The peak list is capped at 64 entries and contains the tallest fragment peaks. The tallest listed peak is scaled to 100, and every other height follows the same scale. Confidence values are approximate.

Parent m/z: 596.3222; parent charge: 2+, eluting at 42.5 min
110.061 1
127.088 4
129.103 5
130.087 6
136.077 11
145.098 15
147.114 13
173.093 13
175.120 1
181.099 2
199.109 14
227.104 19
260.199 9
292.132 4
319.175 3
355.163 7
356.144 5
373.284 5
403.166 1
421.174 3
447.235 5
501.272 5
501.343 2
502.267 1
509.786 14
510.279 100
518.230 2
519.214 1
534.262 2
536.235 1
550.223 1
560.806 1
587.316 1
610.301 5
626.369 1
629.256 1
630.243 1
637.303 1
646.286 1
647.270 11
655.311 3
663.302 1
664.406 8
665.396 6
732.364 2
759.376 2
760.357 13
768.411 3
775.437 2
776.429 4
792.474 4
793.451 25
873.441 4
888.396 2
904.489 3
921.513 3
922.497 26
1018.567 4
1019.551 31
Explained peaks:
y1 +K	147.114
y2 +L	260.199
y3 +I	373.284
y4 +Q	501.343
y5 +Y	664.406
y6 +Q[Deamidated]	793.451
y7 +E	922.497
y8 +P	1019.551
y8^2+	510.279
y9^2+ +T	560.806
b2 +AT	173.093
y1-H2O	129.103
y1-NH3	130.087
y6-NH3	776.429
y7-H2O	904.489
y8-H2O^2+	501.272
a2	145.098
precursor-H2O^2+	587.316
internal TP-H2O	181.099
internal TP	199.109
internal PE	227.104
internal YQ	292.132
internal Q[Deamidated]YQ	421.174
internal PEQ[Deamidated]Y	519.214
internal Q[Deamidated]YQI	534.262
internal PEQ[Deamidated]YQ	647.270
internal PEQ[Deamidated]YQI	760.357
Imm-Y	136.077
Possible sequences:
1. ATPEQ[Deamidated]YQILK (prob. 0.90)
2. ATPEQYQ[Deamidated]ILK (prob. 0.05)
Positional isomers that this scan does not fully resolve.
Modifications: deamidation on Q5; Molecular formula: C54H86N12O18; Error: +9.7 ppm; Explained intensity: 78%; Bonds covered: 9 of 9; Observed mass: 1190.630 Da

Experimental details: Sample organism: Homo sapiens. The digest was prepared with trypsin. Fragmentation = HCD.